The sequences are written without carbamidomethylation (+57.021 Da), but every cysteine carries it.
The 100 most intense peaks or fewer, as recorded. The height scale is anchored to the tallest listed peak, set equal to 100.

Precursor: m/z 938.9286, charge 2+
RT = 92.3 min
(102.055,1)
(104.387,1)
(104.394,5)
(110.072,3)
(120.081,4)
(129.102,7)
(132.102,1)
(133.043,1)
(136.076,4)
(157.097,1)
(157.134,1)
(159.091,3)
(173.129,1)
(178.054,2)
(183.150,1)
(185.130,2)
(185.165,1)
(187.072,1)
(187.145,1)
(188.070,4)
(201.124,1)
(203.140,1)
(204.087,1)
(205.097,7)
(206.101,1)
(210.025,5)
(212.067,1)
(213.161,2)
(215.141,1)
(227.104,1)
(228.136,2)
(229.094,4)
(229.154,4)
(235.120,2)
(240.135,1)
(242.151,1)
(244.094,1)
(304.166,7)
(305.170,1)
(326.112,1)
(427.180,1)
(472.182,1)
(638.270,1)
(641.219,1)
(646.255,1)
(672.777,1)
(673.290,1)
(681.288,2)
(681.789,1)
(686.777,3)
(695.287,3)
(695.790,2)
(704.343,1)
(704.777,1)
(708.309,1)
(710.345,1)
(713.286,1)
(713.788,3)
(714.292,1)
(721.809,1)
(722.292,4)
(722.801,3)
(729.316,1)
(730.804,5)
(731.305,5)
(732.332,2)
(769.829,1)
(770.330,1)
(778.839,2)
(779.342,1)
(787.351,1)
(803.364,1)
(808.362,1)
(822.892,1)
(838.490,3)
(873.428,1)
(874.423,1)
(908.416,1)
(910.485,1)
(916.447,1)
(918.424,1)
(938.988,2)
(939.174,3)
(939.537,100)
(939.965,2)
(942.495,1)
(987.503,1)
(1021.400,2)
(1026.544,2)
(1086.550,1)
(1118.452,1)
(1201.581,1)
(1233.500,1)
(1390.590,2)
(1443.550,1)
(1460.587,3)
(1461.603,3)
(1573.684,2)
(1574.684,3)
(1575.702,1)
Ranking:
* NNNEDAPHEPDGVALVW	99%
Modified residues: none
Molecular formula: C81H117N23O29
Monoisotopic mass: 1875.8388 Da
Error: +2.1 ppm
Explained intensity: 26%
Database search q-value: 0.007
Observed mass: 1875.843 Da
Order taken from the database: N3-E4, D5-E9, D11-V13
Assigned peaks:
205.097,y_1
304.166,y_2
229.094,b_2
472.182,b_4
1021.400,b_9
1118.452,b_10
695.287,b_13 2+
1460.587,b_14
730.804,b_14 2+
1573.684,b_15
787.351,b_15 2+
1201.581,y_11-H2O
212.067,b_2-NH3
326.112,b_3-NH3
641.219,b_6-NH3
686.777,b_13-NH3 2+
721.809,b_14-H2O 2+
722.292,b_14-NH3 2+
778.839,b_15-NH3 2+
228.136,GVA internal
102.055,imm E
110.072,imm H
159.091,imm W
206.101,y_1 M+1
305.170,y_2 M+1
695.790,b_13 2+ M+1
731.305,b_14 2+ M+1
779.342,b_15-NH3 2+ M+1
1461.603,b_14 M+1
1574.684,b_15 M+1

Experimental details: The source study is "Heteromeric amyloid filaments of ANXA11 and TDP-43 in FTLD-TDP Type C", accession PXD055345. Origin (species): Homo sapiens. Sample conditions: material: prefrontal cortex, sarkosyl-insoluble filament extract; clinical group: FTLD-TDP type C; extract: sarkosyl-insoluble, chymotrypsin digest; fraction: 1. The digesting enzyme was chymotrypsin. Mass spectrometer Q Exactive Plus, fragmentation HCD.